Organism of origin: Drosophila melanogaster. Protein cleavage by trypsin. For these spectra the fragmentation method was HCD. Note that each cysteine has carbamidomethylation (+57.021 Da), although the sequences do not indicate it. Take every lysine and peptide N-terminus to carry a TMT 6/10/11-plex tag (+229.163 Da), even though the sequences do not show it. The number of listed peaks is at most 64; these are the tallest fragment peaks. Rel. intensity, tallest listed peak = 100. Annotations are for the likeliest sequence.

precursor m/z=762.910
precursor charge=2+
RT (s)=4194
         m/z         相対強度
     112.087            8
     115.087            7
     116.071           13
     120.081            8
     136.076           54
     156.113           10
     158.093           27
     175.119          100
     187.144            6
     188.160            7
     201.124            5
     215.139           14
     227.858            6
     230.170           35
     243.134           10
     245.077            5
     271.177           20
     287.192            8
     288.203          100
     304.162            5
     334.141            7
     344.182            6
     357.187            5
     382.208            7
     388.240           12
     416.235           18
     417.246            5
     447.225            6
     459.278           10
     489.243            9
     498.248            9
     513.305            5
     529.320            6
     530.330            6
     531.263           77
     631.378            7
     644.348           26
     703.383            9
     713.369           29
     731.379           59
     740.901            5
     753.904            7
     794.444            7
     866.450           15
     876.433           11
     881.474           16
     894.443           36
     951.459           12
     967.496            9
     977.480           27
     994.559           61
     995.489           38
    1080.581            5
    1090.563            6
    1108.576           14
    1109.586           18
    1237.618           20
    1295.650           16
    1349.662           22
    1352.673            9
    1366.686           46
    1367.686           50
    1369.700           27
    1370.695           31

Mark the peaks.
[(112.087, "R-17 immonium"), (136.076, "Y immonium"), (158.093, "y1-17"), (175.119, "y1"), (187.144, "int. TL-28"), (201.124, "int. LS"), (215.139, "int. TL"), (230.170, "whole tag"), (243.134, "int. LE"), (245.077, "int. ED"), (271.177, "y2-17"), (287.192, "b1"), (288.203, "y2"), (344.182, "int. TLE"), (388.240, "a2"), (416.235, "b2"), (417.246, "y3"), (513.305, "y4-17"), (530.330, "y4"), (531.263, "b3"), (631.378, "y5"), (644.348, "b4"), (703.383, "a5"), (713.369, "b5-18"), (731.379, "b5"), (753.904, "precursor-18^2"), (794.444, "y6"), (866.450, "a6"), (876.433, "b6-18"), (881.474, "y7"), (894.443, "b6"), (967.496, "a7"), (977.480, "b7-18"), (994.559, "y8"), (995.489, "b7"), (1080.581, "a8"), (1090.563, "b8-18"), (1108.576, "b8"), (1109.586, "y9"), (1237.618, "b9")]

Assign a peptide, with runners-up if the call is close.
GEDLSYTLELR
Estimated probability: 99%